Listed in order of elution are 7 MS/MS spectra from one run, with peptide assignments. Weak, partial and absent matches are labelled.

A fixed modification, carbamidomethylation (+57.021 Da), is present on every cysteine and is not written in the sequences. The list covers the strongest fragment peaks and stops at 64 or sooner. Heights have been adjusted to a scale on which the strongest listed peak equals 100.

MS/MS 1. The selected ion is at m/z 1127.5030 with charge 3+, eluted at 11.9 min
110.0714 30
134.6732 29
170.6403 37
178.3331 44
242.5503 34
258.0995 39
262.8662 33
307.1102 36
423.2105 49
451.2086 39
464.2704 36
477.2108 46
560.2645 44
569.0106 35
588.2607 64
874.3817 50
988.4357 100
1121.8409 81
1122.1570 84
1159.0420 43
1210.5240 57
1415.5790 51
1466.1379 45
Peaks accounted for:
  477.2108 y8++
  1210.5240 y11+ +GLS
  451.2086 b5+
  588.2607 b6+ +H
  874.3817 b9+ +GTQ
  988.4357 b10+ +N
  1415.5790 b14+
  560.2645 y5-H2O+
  423.2105 a5+
  1121.8409 prec-NH3+++
  110.0714 immonium H
Call: GGQAHHGTQNPSQDQGNSPSGKGLSSQCSNTEK (confidence 60%); else other (confidence 40%)
Neutral mass: 3379.487 Da

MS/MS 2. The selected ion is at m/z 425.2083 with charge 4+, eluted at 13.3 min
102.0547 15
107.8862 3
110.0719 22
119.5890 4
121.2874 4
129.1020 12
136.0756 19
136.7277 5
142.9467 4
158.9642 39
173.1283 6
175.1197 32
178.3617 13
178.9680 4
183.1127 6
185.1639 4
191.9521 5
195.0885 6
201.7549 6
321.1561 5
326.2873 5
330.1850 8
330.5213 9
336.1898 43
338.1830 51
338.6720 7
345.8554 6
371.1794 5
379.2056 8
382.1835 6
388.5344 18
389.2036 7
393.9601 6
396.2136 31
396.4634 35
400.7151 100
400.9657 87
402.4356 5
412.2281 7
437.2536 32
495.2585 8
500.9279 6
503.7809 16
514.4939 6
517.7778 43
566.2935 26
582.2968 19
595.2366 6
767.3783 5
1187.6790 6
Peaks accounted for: -
Call: none found
Neutral mass: 1696.804 Da

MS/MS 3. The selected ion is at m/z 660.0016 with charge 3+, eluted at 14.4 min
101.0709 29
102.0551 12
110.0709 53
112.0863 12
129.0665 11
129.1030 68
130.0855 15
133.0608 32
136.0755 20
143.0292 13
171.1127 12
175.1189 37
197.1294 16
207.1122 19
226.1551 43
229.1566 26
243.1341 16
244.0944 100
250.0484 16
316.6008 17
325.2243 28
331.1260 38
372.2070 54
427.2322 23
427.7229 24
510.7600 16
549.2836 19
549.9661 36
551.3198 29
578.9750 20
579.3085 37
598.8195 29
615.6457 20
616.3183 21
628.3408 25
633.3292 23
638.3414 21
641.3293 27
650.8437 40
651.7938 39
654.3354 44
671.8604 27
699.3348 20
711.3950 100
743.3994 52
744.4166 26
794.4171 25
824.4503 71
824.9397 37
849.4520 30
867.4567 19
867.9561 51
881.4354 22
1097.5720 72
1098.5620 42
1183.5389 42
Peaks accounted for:
  175.1189 y1+ +R
  743.3994 y6+
  372.2070 y6++
  1097.5720 y9+ +PEQ
  549.2836 y9++
  598.8195 y10++ +V
  711.3950 y12++ +PK
  824.4503 y14++ +PE
  549.9661 y14+++
  867.9561 y15++ +S
  578.9750 y15+++
  244.0944 b2+ +DQ
  331.1260 b3+ +S
  881.4354 b8+
  628.3408 y5-H2O+
  427.2322 y7-H2O++
  427.7229 y7-NH3++
  654.3354 prec-NH3+++
  197.1294 internal-VP
  226.1551 internal-PK
  325.2243 internal-PKV
  551.3198 internal-PEPKV
  101.0709 immonium Q
  102.0551 immonium E
  112.0863 immonium R-NH3
  579.3085 y15+++ 13C
Call: DQSPEPKVPEQPVKEDR (confidence 90%)
Protein's organism: Homo sapiens | Neutral mass: 1976.983 Da

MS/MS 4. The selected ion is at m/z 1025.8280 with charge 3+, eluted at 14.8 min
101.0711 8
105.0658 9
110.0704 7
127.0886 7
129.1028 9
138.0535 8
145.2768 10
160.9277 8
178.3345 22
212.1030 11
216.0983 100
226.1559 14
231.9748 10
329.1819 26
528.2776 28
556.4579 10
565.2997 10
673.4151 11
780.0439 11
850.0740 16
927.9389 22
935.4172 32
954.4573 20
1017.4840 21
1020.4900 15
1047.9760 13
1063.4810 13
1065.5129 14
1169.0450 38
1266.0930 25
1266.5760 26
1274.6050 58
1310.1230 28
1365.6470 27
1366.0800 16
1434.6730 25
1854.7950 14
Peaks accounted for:
  935.4172 y9+
  1434.6730 y14+
  927.9389 y17++ +PWH
  1169.0450 y21++
  1274.6050 y23++ +PN
  1310.1230 y24++ +A
  216.0983 b2+ +SQ
  329.1819 b3+ +I
  528.2776 b5+ +QA
  1047.9760 y19-NH3++
  1266.0930 y23-NH3++
  1365.6470 y25-NH3++
  212.1030 internal-PN
  226.1559 internal-PK
  101.0711 immonium Q
  110.0704 immonium H
Call: SQIQAPNPKQEPWHGENAKGESGQSTNR (confidence 90%)
Protein's organism: Homo sapiens | Neutral mass: 3074.462 Da

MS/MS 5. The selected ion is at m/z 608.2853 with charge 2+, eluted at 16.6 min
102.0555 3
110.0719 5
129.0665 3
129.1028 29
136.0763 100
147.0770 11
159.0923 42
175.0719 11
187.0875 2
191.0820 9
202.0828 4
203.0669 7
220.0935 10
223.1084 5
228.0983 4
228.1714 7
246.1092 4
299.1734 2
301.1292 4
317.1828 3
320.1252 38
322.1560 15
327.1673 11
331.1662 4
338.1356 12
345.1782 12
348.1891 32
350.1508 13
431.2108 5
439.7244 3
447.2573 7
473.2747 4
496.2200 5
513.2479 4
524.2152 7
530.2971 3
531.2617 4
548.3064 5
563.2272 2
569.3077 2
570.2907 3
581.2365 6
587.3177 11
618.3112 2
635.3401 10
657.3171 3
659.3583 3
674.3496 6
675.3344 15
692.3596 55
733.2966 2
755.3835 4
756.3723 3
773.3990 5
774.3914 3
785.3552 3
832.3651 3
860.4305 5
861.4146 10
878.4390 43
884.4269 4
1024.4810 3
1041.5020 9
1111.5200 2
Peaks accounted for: -
Call: none found
Neutral mass: 1214.556 Da

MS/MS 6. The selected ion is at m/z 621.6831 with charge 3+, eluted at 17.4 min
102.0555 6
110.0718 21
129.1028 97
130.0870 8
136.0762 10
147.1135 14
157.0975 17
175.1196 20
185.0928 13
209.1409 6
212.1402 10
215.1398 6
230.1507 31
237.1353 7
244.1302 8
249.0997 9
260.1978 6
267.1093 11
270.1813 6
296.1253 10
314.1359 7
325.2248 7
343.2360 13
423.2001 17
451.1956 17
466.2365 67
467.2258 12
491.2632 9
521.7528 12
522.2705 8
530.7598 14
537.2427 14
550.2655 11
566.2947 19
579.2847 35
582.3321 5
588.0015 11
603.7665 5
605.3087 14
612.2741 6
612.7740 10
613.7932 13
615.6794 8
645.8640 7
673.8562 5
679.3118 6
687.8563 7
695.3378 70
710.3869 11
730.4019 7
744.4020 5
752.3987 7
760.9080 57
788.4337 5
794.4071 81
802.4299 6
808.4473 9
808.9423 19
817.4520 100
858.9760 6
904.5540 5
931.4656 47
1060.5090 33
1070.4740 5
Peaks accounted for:
  147.1135 y1+ +K
  260.1978 y2+ +L
  645.8640 y10++
  710.3869 y11++ +E
  760.9080 y12++ +T
  817.4520 y13++ +L
  588.0015 y14+++ +K
  230.1507 b2+ +TK
  343.2360 b3+ +L
  802.4299 b13++
  858.9760 b14++ +L
  129.1028 y1-H2O+
  130.0870 y1-NH3+
  752.3987 y12-NH3++
  808.4473 y13-H2O++
  808.9423 y13-NH3++
  212.1402 b2-H2O+
  325.2248 b3-H2O+
  615.6794 prec-H2O+++
  102.0555 immonium E
Call: TKLTEEEKNRLNFLK (confidence 99%)
Protein's organism: Bos taurus | Neutral mass: 1862.027 Da

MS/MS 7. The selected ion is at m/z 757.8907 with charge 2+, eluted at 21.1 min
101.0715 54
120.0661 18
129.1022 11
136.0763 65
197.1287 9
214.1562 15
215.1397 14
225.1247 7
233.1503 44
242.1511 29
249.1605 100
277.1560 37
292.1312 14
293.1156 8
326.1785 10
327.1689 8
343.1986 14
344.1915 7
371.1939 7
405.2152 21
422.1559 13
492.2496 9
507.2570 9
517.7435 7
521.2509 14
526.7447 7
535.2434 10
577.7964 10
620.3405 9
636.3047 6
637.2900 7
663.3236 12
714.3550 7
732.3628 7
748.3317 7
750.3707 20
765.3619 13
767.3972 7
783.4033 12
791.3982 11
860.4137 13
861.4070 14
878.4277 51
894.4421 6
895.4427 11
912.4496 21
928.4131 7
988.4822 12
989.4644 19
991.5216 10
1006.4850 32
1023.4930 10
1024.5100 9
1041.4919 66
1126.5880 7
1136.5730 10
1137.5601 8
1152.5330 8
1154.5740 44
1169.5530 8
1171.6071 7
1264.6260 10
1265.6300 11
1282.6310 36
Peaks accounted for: -
Call: no reliable match
Neutral mass: 1513.767 Da

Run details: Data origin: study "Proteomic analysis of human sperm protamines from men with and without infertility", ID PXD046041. Origin (species): Homo sapiens. The study assesses protamine isoforms and post-translational modifications in human sperm to find how they differ in infertile men with reduced sperm motility or low sperm count. Sperm from fertile normozoospermic men, infertile asthenozoospermic men and infertile oligoasthenoteratozoospermic men were analysed by top-down and bottom-up LC-MS. These bottom-up runs digest gel-isolated protamine bands with trypsin, chymotrypsin or elastase. Recorded for this sample: material: sperm; extract: acid-extracted protamines, gel bands of protamine 1 and 2. Protein digestion was performed with trypsin. Note that the instrument was Orbitrap Fusion Lumos.